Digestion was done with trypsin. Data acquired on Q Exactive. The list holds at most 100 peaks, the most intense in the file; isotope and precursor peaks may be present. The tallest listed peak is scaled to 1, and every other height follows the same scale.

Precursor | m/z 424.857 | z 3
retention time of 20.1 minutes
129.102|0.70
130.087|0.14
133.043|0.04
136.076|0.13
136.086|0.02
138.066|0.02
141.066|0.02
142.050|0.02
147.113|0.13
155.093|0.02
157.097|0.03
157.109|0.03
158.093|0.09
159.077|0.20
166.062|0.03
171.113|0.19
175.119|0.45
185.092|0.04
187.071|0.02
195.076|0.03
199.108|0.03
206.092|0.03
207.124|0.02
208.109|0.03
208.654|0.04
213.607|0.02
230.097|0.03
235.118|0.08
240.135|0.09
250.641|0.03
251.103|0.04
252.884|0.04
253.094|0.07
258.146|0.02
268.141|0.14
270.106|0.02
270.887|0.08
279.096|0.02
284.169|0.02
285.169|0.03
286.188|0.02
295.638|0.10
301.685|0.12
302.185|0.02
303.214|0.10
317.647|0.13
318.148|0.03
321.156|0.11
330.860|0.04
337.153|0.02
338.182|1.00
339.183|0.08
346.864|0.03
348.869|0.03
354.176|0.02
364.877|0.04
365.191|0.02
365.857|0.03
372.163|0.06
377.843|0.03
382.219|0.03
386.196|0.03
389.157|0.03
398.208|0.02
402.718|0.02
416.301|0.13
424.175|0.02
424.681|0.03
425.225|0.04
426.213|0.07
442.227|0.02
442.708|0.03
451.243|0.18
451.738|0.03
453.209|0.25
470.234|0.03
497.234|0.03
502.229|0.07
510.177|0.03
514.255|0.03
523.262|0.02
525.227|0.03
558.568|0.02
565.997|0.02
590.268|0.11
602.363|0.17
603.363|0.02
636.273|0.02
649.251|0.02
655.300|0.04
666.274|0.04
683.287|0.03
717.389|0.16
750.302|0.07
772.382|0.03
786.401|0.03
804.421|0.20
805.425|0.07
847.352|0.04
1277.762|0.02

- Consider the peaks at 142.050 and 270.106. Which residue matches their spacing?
  The match is glutamine (Q): gap 128.056, residue mass 128.059.

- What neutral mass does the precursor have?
  1271.549 Da, obtained as 3 × (m/z − 1.00728).

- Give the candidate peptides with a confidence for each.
  [Delta:H(2)C(2)]-DQRPC[Carbamidomethyl]HDYR 0.85

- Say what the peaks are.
  y2 = 338.182, y1 = 175.119, y3 = 453.209, imm(Y) = 136.076, y4 = 590.268, y2-NH3 = 321.156, y4²⁺ = 295.638, y1-NH3 = 158.093, y2 13C = 339.183, y7²⁺ = 502.229, y5 = 750.302, a5 = 655.300, y6 = 847.352, imm(C(cam)) = 133.043, internal PC[Carbamidomethyl]HD = 510.177, b5 = 683.287, y8³⁺ = 377.843, internal QRP = 382.219, y1-H2O = 157.109, b1 = 142.050, b3²⁺ = 213.607, b2 = 270.106, b4 = 523.262